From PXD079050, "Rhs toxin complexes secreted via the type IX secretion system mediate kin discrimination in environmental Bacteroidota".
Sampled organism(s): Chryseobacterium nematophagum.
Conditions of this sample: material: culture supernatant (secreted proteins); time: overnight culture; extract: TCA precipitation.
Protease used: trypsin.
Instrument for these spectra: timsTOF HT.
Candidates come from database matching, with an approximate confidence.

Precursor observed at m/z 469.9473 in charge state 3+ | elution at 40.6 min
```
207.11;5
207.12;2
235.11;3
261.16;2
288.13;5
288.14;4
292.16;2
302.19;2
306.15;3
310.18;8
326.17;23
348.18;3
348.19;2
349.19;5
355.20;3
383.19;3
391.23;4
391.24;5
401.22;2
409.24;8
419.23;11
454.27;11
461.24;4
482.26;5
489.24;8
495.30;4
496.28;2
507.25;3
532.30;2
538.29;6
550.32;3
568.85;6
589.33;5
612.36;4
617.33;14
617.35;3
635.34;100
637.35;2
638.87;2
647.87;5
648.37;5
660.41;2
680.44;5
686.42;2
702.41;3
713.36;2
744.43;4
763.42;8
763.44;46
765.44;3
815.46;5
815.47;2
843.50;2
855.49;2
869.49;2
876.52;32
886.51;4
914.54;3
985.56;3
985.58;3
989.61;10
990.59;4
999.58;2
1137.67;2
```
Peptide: LASFLLKPEVYK (99%)
Modified residues: none
Mass error: +1.9 ppm
Intensity explained: 73%
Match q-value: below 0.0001
From protein: Hypoxanthine phosphoribosyltransferase (D1631_14705, A0A3M7LBB7)
Location: 129-140
Protein's organism: Chryseobacterium nematophagum
Observed mass: 1406.820 Da
Peaks accounted for: {"y2": 310.18, "y3": 409.24, "y4": 538.29, "y5": 635.34, "y6": 763.44, "y7": 876.52, "y8": 989.61, "y8++": 495.30, "y9++": 568.85, "y10++": 612.36, "y11++": 647.87, "b4": 419.23, "b5": 532.30, "b9": 999.58, "y3-H2O": 391.24, "y5-H2O": 617.33, "y11-H2O++": 638.87, "b4-H2O": 401.22, "internal FL": 261.16, "internal ASF": 306.15, "internal PEV": 326.17, "internal SFL": 348.19, "internal KPE": 355.20, "internal KPEV": 454.27, "internal PEVY": 489.24, "y11++ 13C": 648.37}